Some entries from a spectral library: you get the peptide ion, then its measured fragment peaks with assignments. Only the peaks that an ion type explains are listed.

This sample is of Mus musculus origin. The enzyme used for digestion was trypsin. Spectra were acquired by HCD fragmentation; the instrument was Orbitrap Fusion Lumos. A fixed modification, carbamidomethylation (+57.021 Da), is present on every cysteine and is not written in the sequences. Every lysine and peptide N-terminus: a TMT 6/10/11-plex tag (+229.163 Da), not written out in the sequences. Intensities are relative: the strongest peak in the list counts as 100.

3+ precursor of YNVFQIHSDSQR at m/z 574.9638
120.081/65 <F immonium>
175.119/23 <y1>
230.170/36 <tag ion>
356.161/8 <y6-H2O++>
365.167/16 <y6++>
390.209/44 <y3>
393.233/10 <b1>
505.236/13 <y4>
507.276/71 <b2>
578.350/38 <a3>
592.268/63 <y5>
606.345/100 <b3>
712.306/8 <y6-NH3>
725.417/9 <a4>
729.327/61 <y6>
753.413/51 <b4>
842.410/23 <y7>
853.476/11 <a5>
881.470/45 <b5>
994.555/9 <b6>
Conf.: firm

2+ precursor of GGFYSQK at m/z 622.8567
120.081/7 <F immonium>
136.076/10 <Y immonium>
230.170/100 <tag ion>
287.192/11 <b1>
344.213/15 <b2>
376.276/50 <y1>
463.287/26 <a3>
487.308/7 <y2-NH3>
491.281/35 <b3>
504.335/22 <y2>
591.367/43 <y3>
613.850/9 <parent-H2O++>
626.350/24 <a4>
654.345/32 <b4>
713.382/8 <a5>
723.365/5 <b5-H2O>
741.376/28 <b5>
754.429/26 <y4>
841.440/13 <a6>
869.435/22 <b6>
901.497/9 <y5>
958.518/15 <y6>
Conf.: firm